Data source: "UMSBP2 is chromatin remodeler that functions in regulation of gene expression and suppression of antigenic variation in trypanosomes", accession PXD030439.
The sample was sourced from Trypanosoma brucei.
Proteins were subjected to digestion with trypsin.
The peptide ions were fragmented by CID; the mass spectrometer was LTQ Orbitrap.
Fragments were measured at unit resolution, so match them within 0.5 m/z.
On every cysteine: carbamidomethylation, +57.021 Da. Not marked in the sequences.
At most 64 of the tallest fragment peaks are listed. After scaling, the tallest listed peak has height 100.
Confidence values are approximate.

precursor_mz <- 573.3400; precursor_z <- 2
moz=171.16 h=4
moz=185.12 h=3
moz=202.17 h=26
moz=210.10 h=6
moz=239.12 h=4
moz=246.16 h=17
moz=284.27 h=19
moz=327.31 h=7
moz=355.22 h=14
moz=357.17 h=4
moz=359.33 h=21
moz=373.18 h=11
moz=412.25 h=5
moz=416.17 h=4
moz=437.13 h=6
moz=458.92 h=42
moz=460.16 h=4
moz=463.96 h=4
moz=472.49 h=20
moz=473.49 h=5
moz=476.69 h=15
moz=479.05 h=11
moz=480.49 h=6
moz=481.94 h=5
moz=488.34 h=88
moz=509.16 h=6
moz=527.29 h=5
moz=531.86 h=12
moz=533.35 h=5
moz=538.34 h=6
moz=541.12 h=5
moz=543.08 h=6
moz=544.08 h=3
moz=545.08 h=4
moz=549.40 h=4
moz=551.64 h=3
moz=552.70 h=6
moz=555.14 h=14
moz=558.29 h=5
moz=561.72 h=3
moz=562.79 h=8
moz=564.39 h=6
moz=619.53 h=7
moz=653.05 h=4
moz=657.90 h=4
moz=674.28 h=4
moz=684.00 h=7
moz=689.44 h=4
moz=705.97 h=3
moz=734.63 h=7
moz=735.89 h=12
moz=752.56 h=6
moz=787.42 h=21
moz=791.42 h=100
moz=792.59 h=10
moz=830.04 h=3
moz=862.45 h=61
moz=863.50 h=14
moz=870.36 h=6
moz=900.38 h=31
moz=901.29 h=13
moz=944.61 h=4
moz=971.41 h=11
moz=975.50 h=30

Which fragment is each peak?
246.16	y(2) +AR
359.33	y(3) +L
472.49	y(4) +L
791.42	y(7) +GDF
862.45	y(8) +A
975.50	y(9) +L
488.34	y(9)++
171.16	b(2) +AV
284.27	b(3) +L
355.22	b(4) +A
412.25	b(5) +G
527.29	b(6) +D
674.28	b(7) +F
787.42	b(8) +L
900.38	b(9) +L
971.41	b(10) +A
509.16	b(6)-H2O
327.31	a(4)
473.49	y(4) 13C
792.59	y(7) 13C
863.50	y(8) 13C
901.29	b(9) 13C

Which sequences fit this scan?
* AVLAGDFLLAR	99%

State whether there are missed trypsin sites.
The peptide contains none.

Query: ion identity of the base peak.
The peak at m/z 791.42 comes from y(7), that is, the last 7 residues (GDFLLAR), charge 1+.